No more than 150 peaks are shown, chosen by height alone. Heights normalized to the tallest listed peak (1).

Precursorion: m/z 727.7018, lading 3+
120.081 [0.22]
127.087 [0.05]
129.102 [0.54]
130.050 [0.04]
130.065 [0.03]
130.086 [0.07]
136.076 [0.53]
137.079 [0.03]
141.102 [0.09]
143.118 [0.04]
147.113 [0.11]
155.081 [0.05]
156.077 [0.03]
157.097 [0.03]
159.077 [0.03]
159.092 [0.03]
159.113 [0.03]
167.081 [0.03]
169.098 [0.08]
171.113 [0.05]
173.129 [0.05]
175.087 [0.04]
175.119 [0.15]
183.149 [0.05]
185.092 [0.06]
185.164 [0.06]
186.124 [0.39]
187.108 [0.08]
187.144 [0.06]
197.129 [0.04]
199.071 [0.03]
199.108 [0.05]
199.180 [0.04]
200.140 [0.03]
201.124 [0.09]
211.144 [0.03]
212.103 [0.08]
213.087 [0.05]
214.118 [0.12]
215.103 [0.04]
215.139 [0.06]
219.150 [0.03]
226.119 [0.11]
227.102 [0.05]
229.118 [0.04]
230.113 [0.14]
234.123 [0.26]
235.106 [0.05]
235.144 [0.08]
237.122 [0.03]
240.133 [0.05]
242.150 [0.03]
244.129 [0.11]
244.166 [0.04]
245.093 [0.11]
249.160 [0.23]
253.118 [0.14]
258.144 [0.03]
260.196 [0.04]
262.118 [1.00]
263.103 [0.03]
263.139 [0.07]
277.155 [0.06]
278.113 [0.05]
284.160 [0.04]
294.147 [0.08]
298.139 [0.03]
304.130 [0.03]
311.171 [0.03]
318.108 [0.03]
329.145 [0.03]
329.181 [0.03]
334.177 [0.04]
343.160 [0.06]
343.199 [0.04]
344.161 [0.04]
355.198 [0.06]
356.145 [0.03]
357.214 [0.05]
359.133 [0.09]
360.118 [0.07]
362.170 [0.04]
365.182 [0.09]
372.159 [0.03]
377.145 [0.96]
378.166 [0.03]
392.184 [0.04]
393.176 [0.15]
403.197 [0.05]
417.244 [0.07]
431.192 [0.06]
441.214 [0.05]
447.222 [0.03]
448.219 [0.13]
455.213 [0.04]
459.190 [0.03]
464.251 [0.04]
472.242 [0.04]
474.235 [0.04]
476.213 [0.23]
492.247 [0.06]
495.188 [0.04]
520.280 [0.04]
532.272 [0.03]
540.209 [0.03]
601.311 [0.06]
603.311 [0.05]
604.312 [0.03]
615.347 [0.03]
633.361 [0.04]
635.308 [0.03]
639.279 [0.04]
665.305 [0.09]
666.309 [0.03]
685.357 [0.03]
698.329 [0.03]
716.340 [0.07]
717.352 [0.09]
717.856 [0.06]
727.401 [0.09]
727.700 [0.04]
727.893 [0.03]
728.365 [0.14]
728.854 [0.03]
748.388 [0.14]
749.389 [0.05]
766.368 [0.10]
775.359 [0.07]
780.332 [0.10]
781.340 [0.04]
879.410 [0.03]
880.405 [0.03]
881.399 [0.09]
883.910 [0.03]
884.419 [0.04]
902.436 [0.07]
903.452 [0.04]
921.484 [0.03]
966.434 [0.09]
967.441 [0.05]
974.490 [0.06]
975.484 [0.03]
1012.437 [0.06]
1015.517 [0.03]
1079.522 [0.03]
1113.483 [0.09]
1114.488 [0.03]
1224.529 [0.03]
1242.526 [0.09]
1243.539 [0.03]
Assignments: 147.113 -> y1 | 294.147 -> y2 | 441.214 -> y3 | 665.305 -> y5 | 780.332 -> y6 | 879.410 -> y7 | 966.434 -> y8 | 1079.522 -> y9 | 717.352 -> y12(2+) | 277.155 -> b2 | 392.184 -> b3 | 520.280 -> b4 | 633.361 -> b5 | 748.388 -> b6 | 974.490 -> b8 | 129.102 -> y1-18 | 130.086 -> y1-17 | 601.311 -> y5-64 | 716.340 -> y6-64 | 431.192 -> y7-18(2+) | 902.436 -> y8-64 | 1015.517 -> y9-64 | 685.357 -> y12-64(2+) | 766.368 -> y13-17(2+) | 615.347 -> b5-18 | 249.160 -> a2 | 727.700 -> precursor(3+) | 355.198 -> internal PEK | 357.214 -> internal DKI | 455.213 -> internal IDPE | 472.242 -> internal DKID | 120.081 -> Imm-F | 136.076 -> Imm-Y | 137.079 -> Imm-Y iso1 | 666.309 -> y5 iso1 | 717.856 -> y12(2+) iso1 | 749.389 -> b6 iso1 | 781.340 -> y6 iso1 | 967.441 -> y8 iso1
Candidate: LYDKIDPEKLSVN[Deamidated]SHFM[Oxidation]K
Assignment confidence: 98%
Close rivals: none in contention
Modified residues: deamidation on N13 and oxidation on M17
Calculated monoisotopic mass: 2180.0824 Da
Error: +0.6 ppm
Matched intensity: 30%
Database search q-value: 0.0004
Protein: Acyl carrier protein, mitochondrial (Ndufab1, Q9CR21)
Protein positions: 89-106
Taxon: Mus musculus
Residues the ladder does not order: L1-Y2, P7-E8, S14-H15

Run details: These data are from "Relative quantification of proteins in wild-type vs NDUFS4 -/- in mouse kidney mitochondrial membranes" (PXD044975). Sample from Mus musculus. The study examines how loss of complex I subunit NDUFS4, in a mouse model of Leigh syndrome, affects complex I structure, assembly and function. This dataset gives label-free relative quantification of proteins in kidney mitochondrial membranes from wild-type and ndufs4 knockout littermates, with repeated injections of one sample per genotype. Sample details: material: kidney mitochondrial membranes; genotype: wild type; health: healthy; time: age 4-5 weeks. Digestion of the proteins employed trypsin. Precursors were fragmented using HCD; instrument: Q Exactive HF.